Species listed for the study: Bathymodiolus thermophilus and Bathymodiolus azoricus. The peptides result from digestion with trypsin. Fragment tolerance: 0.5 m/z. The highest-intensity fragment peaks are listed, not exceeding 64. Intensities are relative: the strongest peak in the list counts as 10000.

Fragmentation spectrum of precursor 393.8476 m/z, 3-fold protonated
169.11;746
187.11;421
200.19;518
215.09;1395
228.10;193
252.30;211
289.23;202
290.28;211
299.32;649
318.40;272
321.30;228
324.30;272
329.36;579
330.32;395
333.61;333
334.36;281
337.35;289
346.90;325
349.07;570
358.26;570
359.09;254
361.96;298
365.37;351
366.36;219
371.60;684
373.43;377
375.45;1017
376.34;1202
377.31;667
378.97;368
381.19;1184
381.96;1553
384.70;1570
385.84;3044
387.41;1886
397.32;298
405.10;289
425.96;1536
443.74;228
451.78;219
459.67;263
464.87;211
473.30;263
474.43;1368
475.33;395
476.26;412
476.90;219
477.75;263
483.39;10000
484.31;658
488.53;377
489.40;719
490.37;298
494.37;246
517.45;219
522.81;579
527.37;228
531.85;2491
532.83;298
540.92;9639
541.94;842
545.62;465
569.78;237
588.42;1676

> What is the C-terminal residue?
Lysine (K)

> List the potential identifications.
VDDGTGYTHSK
Assignment confidence: 99%

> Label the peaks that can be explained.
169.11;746 ?
187.11;421 ?
200.19;518 ?
215.09;1395 b2
228.10;193 ?
252.30;211 ?
289.23;202 ?
290.28;211 ?
299.32;649 ?
318.40;272 ?
321.30;228 ?
324.30;272 ?
329.36;579 ?
330.32;395 ?
333.61;333 ?
334.36;281 ?
337.35;289 ?
346.90;325 ?
349.07;570 ?
358.26;570 ?
359.09;254 ?
361.96;298 ?
365.37;351 ?
366.36;219 ?
371.60;684 ?
373.43;377 ?
375.45;1017 ?
376.34;1202 ?
377.31;667 ?
378.97;368 ?
381.19;1184 ?
381.96;1553 ?
384.70;1570 ?
385.84;3044 ?
387.41;1886 b4
397.32;298 ?
405.10;289 ?
425.96;1536 y8 2+
443.74;228 ?
451.78;219 ?
459.67;263 ?
464.87;211 ?
473.30;263 ?
474.43;1368 ?
475.33;395 ?
476.26;412 ?
476.90;219 ?
477.75;263 ?
483.39;10000 y9 2+
484.31;658 ?
488.53;377 ?
489.40;719 ?
490.37;298 ?
494.37;246 ?
517.45;219 ?
522.81;579 ?
527.37;228 ?
531.85;2491 ?
532.83;298 ?
540.92;9639 y10 2+
541.94;842 ?
545.62;465 ?
569.78;237 ?
588.42;1676 ?

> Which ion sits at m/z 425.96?
Peak at m/z 425.96, assigned y8 2+: the last 8 residues (GTGYTHSK), charge 2+.

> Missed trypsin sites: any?
None present.

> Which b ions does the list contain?
b2 and b4.